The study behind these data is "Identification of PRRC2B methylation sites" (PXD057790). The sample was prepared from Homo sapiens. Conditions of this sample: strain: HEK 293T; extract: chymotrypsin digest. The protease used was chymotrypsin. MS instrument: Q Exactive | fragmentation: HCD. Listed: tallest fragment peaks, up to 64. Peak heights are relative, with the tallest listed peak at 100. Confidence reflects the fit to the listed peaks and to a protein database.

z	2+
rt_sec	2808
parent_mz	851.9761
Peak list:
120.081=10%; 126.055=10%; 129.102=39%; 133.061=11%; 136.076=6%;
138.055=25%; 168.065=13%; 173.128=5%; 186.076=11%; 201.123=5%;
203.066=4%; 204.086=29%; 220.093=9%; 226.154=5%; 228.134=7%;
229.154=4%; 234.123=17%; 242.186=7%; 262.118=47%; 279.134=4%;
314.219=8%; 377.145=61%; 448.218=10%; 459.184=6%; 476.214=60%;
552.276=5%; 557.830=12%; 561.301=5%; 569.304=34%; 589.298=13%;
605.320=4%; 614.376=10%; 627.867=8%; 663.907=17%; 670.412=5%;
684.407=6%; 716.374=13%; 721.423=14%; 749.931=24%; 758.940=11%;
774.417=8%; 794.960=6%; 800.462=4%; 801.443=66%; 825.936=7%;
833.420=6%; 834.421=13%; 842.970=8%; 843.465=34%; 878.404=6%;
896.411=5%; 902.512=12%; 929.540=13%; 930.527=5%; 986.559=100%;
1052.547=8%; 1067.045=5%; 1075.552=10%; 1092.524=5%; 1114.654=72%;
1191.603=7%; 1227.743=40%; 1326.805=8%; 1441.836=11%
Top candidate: NFDVIKGKPVRIMW
Certainty: almost certain
Next best: none found
PTMs: none
Elemental formula: C80H127N21O18S
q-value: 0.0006
Stretches of unproven order: P9-V10
What each peak is:
immonium F: 120.081
internal-KP: 226.154
a2: 234.123
internal-IK: 242.186
b2: 262.118
internal-KGK: 314.219
b3: 377.145
a4: 448.218
b4-NH3: 459.184
b4: 476.214
y9 2+: 557.830
a5: 561.301
b5: 589.298
y4: 605.320
y10 2+: 614.376
b11 2+: 627.867
y11 2+: 663.907
b12 2+: 684.407
y12 2+: 721.423
b13 2+: 749.931
b7: 774.417
y13 2+: 794.960
y6: 801.443
parent-H2O 2+: 842.970
parent-NH3 2+: 843.465
b8: 902.512
y7: 929.540
y8: 986.559
y9: 1114.654
y10: 1227.743
y11: 1326.805
y12: 1441.836